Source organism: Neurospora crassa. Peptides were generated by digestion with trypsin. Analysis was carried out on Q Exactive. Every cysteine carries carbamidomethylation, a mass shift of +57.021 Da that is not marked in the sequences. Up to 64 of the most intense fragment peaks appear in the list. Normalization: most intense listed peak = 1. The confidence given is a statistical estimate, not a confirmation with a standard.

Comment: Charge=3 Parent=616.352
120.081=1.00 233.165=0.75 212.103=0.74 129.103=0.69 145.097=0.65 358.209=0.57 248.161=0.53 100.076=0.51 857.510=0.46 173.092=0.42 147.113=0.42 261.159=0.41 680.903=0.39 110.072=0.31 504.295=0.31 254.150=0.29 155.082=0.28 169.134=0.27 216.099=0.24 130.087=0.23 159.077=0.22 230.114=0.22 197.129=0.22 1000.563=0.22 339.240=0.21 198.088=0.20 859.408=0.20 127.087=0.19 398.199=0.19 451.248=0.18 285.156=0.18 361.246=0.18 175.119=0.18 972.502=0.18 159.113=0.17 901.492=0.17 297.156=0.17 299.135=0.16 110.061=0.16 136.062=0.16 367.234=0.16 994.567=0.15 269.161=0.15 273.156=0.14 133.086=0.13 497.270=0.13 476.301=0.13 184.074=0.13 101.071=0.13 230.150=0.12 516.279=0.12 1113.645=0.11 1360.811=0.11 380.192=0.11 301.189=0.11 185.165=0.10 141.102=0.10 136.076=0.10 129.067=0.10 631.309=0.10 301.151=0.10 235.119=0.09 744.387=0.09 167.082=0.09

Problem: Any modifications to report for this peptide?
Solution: No reportable modification.

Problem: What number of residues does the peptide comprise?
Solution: 19 residues.

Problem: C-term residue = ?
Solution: Lysine (K).

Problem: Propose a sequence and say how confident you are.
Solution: ATGASVPVGIHPSNVVITK (prob. 0.99)

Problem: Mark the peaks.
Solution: b3-H2O at 212.103 | y1-H2O at 129.103 | a2 at 145.097 | y2 at 248.161 | y8 at 857.510 | b2 at 173.092 | y1 at 147.113 | y13++ at 680.903 | Imm-H at 110.072 | int(PVGIH) at 504.295 | int(PVG) at 254.150 | b2-H2O at 155.082 | int(GAS) at 216.099 | y1-NH3 at 130.087 | b3 at 230.114 | int(GAS-H2O) at 198.088 | y3 at 361.246 | int(PSN) at 299.135 | int(PVGI) at 367.234 | y9 at 994.567 | a4 at 273.156 | int(PSNVV) at 497.270 | y2-H2O at 230.150 | b4 at 301.151

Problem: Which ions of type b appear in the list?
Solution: b2, b3 and b4.

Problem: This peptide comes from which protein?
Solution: Ribosomal protein L26 (NCU03565, Q1K4V7), residues 90 to 108.

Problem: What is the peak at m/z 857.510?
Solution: m/z 857.510 represents y8, namely the last 8 residues (PSNVVITK), charge 1+.